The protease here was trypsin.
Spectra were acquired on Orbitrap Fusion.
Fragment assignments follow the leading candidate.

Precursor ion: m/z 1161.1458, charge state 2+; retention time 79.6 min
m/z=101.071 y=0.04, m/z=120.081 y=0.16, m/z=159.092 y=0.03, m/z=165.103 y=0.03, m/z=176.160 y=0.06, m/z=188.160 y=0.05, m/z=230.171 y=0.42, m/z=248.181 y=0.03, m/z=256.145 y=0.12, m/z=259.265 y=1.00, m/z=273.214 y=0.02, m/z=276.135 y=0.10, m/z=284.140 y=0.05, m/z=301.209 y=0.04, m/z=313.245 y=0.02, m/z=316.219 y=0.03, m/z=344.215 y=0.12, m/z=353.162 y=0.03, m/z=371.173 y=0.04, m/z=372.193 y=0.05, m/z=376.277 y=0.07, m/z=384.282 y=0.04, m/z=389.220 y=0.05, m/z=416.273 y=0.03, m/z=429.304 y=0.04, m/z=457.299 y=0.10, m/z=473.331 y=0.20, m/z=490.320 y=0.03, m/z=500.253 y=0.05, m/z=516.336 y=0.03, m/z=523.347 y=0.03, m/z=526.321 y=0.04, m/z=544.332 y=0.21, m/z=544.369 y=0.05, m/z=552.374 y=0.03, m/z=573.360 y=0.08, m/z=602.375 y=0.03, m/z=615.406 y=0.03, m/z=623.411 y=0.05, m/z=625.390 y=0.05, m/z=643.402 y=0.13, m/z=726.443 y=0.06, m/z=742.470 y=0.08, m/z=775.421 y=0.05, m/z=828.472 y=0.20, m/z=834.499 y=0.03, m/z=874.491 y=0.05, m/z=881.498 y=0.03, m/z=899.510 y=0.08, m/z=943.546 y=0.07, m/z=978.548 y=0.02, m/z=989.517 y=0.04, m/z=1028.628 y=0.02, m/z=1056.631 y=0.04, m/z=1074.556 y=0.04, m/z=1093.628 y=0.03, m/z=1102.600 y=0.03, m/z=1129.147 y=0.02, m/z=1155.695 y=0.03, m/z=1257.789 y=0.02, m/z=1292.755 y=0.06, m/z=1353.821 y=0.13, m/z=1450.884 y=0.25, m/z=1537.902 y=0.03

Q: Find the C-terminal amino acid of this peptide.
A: Lysine, i.e. K.

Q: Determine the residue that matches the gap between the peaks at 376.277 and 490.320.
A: Peak-to-peak difference 114.043; matches asparagine (N), residue mass 114.043.

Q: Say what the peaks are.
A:
y1: 376.277
y2: 490.320
b1: 344.215
b2: 457.299
b3: 544.332
b4: 643.402
b5: 742.470
b8: 943.546
b9: 1056.631
b10: 1155.695
y3-CH4SO: 573.360
y5-CH4SO: 775.421
y6-CH4SO: 874.491
y7-CH4SO: 989.517
y8-CH4SO: 1102.600
b3-H2O: 526.321
b4-H2O: 625.390
a1: 316.219
a2: 429.304
a3: 516.336
a4: 615.406
a9: 1028.628
parent-CH4SO^2: 1129.147
tag ion: 230.171

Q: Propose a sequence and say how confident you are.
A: [TMT6plex]-NLSVVSGGIVIDVSDM[Oxidation]NK[TMT6plex]
Est. probability: 99%

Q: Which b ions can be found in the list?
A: b1, b2, b3, b4, b5, b8, b9 and b10.

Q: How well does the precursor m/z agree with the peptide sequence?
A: +2.4 ppm, based on a calculated m/z of 1161.1430.

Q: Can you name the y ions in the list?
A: y1 and y2.